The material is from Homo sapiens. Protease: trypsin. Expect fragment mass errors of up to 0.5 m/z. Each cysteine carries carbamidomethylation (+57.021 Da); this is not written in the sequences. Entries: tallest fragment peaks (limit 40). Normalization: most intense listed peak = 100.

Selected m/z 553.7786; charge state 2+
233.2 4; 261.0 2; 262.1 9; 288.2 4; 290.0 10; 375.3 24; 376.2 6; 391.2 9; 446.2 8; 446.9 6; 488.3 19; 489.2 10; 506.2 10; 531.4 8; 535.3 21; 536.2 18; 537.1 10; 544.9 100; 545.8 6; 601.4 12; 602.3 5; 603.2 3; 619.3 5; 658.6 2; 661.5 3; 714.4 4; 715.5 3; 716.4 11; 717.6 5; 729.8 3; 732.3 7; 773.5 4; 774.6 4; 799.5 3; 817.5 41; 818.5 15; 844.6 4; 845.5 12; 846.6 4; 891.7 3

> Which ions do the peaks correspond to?
y2+ 288.2
y3+ 375.3
y4+ 488.3
y5+ 601.4
y6+ 716.4
y7+ 817.5
b2+ 290.0
b3+ 391.2
b4+ 506.2
b5+ 619.3
b6+ 732.3
y7-H2O+ 799.5
b6-H2O+ 714.4
a2+ 262.1
prec-H2O++ 544.9
y3+ 13C 376.2
y5+ 13C 602.3
y7+ 13C 818.5

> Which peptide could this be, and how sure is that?
CETDLLSIR (firm, 99%)

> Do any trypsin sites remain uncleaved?
Zero.

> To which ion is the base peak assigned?
The ion prec-H2O++ gives the peak at m/z 544.9; it corresponds to the whole peptide after loss of water.

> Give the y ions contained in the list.
y2, y3, y4, y5, y6 and y7.

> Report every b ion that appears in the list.
b2, b3, b4, b5 and b6.